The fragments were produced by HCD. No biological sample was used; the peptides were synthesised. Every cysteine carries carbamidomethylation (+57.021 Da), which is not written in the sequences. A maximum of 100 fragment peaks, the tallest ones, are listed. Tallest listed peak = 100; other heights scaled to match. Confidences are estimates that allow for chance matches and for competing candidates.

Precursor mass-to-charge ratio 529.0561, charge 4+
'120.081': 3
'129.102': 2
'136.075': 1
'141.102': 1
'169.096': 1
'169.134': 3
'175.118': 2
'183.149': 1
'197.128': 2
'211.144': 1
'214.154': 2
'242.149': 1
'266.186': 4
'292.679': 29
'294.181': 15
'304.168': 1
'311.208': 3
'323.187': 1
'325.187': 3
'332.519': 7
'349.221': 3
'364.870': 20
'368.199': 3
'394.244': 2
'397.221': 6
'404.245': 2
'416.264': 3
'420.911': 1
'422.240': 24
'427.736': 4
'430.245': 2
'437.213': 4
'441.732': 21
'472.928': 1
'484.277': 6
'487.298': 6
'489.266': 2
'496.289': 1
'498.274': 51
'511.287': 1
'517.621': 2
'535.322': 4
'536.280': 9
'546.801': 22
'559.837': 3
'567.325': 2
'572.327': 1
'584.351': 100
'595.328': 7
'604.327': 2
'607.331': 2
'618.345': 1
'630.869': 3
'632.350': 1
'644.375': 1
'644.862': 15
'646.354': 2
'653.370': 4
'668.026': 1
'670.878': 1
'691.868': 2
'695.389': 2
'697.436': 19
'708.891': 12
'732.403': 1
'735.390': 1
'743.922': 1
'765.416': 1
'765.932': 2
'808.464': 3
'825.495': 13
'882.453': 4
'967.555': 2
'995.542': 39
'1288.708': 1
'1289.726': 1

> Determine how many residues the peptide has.
18 amino acid residues.

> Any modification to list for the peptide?
Nope.

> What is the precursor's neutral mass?
In daltons, 2112.195, from (m/z − 1.00728) × 4.

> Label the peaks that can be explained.
175.118	y1
416.264	y3
487.298	y4
584.351	y5
292.679	y5^2+
697.436	y6
349.221	y6^2+
825.495	y7
559.837	y10^2+
607.331	b5
304.168	b5^2+
735.390	b6
368.199	b6^2+
882.453	b7
441.732	b7^2+
995.542	b8
498.274	b8^2+
332.519	b8^3+
546.801	b9^2+
364.870	b9^3+
595.328	b10^2+
397.221	b10^3+
1288.708	b11
644.862	b11^2+
430.245	b11^3+
708.891	b12^2+
472.928	b12^3+
567.325	y5-17
808.464	y7-17
120.081	b2-17^2+
489.266	b8-18^2+
141.102	PA-28 internal
169.096	PA internal
169.134	PV-28 internal
183.149	LP-28 internal
197.128	PV internal
211.144	LP internal
214.154	QL-28 internal
242.149	QL internal
294.181	PPV internal
325.187	PVQ internal
422.240	PPVQ internal
535.322	PPVQL internal

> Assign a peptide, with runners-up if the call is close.
RVHVDQFLPPVQLPAQLR
Est. probability: 99%
Could also be: none found